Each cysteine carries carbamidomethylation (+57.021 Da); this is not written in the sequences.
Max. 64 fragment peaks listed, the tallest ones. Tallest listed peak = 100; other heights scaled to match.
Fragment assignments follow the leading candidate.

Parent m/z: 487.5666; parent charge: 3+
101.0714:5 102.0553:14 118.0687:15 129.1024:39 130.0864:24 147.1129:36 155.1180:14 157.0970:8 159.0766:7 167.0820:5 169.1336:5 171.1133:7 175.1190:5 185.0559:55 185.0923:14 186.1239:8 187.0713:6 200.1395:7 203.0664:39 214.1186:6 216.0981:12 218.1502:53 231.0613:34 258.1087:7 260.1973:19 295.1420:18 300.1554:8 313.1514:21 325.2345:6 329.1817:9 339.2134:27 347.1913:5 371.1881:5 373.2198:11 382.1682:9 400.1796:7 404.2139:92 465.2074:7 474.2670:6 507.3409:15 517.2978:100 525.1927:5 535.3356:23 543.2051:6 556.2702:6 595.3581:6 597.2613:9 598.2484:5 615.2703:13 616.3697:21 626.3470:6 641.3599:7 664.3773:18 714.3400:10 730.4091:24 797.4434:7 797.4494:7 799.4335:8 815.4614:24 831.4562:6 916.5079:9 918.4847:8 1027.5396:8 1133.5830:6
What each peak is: 147.1129 y1 +K, 218.1502 y2 +A, 347.1913 y3 +E, 404.2139 y4 +G, 517.2978 y5 +L, 616.3697 y6 +V, 730.4091 y7 +N, 831.4562 y8 +T, 918.4847 y9 +S, 1133.5830 y11 +SQ, 231.0613 b2 +DD, 543.2051 b5 +PSQ, 129.1024 y1-18, 130.0864 y1-17, 200.1395 y2-18, 329.1817 y3-18, 525.1927 b5-18, 203.0664 a2, 157.0970 internal PS-28, 159.0766 internal GE-28, 167.0820 internal PS-18, 171.1133 internal LG, 185.0923 internal PS, 186.1239 internal NV-28, 187.0713 internal GE, 214.1186 internal NV, 216.0981 internal SQ, 258.1087 internal GEA, 295.1420 internal PSQ-18, 300.1554 internal LGE, 313.1514 internal PSQ, 400.1796 internal PSQS, 615.2703 internal PSQSTN, 101.0714 Imm-Q, 102.0553 Imm-E
Interpretation: DDPSQSTNVLGEAK
Assignment confidence: 0.99
Modifications: none; Precursor error: -0.7 ppm; From protein: Immunoglobulin G-binding protein A (spa, P38507); Residues: 131-144; Organism: Staphylococcus aureus; Neutral mass: 1459.678 Da

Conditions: This one is from Saccharomyces cerevisiae. The sample: material: cell lysate; extract: GFP-Trap immunoprecipitate. Proteins were digested with trypsin. Mass spectrometer: Q Exactive HF. The software merged each recognised isotope cluster into one peak at charge 1.